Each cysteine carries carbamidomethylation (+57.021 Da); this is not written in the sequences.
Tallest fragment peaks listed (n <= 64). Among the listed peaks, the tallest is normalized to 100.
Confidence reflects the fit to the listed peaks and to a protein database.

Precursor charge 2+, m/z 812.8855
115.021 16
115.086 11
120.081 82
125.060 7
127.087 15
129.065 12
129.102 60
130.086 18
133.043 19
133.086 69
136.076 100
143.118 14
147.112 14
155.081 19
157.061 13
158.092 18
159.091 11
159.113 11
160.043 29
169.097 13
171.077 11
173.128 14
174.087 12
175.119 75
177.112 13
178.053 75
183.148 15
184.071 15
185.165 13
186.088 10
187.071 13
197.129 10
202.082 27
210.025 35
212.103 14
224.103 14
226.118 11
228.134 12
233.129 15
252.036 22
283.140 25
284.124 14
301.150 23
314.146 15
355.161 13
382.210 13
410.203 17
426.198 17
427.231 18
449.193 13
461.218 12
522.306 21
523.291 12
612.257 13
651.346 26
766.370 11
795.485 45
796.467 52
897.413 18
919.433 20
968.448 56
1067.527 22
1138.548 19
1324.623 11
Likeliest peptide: NSVDAAVAMDETVFR (prob. 99%)
Mods: none
Monoisotopic mass: 1623.7563 Da
Precursor error: +0.1 ppm
Bonds covered: 10 of 14
Observed mass: 1623.756 Da
Order taken from the database: N1-S2, D4-A5, T12-F14
Labelled peaks: 120.081 = immonium F, 158.092 = y1-NH3, 174.087 = a2, 175.119 = y1, 184.071 = b2-H2O, 202.082 = b2, 283.140 = b3-H2O, 284.124 = b3-NH3, 301.150 = b3, 522.306 = y4, 651.346 = y5, 766.370 = y6, 897.413 = y7, 968.448 = y8, 1067.527 = y9, 1138.548 = y10, 1324.623 = y12

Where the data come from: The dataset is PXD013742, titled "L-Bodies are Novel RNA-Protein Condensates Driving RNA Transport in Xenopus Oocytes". The sample was prepared from Xenopus laevis. Formaldehyde cross-linked oocyte lysate, Sephacryl S400 size-exclusion, immunoprecipitation of void fractions, tryptic digestion, C18 Sep-Pak desalting; 90 min reversed-phase C18 gradient on Agilent 1200 HPLC with Q Exactive Plus. Proteins were cut into peptides with trypsin.